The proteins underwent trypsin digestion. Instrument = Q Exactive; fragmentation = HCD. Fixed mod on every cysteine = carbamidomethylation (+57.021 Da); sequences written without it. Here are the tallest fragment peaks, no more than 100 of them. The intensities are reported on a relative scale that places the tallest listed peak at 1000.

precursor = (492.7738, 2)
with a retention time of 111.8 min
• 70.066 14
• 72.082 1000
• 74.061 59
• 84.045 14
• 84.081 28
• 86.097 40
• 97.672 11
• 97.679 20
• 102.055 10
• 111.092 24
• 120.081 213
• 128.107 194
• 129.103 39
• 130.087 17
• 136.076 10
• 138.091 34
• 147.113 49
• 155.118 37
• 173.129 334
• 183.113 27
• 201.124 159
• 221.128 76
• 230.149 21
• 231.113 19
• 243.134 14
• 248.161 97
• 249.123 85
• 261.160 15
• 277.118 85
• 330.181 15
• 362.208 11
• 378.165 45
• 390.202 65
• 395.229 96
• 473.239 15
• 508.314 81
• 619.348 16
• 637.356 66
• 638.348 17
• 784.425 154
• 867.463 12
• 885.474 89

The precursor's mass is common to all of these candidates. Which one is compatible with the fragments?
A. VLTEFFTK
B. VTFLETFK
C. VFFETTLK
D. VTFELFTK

Choice D (VTFELFTK).

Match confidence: 0.99
Labelled peaks: 147.113: y1 | 248.161: y2 | 395.229: y3 | 508.314: y4 | 637.356: y5 | 784.425: y6 | 885.474: y7 | 201.124: b2 | 129.103: y1-H2O | 130.087: y1-NH3 | 230.149: y2-H2O | 619.348: y5-H2O | 867.463: y7-H2O | 183.113: b2-H2O | 330.181: b3-H2O | 173.129: a2 | 221.128: int. TF-CO | 231.113: int. TF-H2O | 243.134: int. EL | 249.123: int. TF | 261.160: int. LF | 277.118: int. FE | 362.208: int. LFT | 378.165: int. TFE | 390.202: int. FEL | 72.082: V immonium | 74.061: T immonium | 84.045: E-H2O immonium | 84.081: K-NH3 immonium | 86.097: L/I immonium | 102.055: E immonium | 120.081: F immonium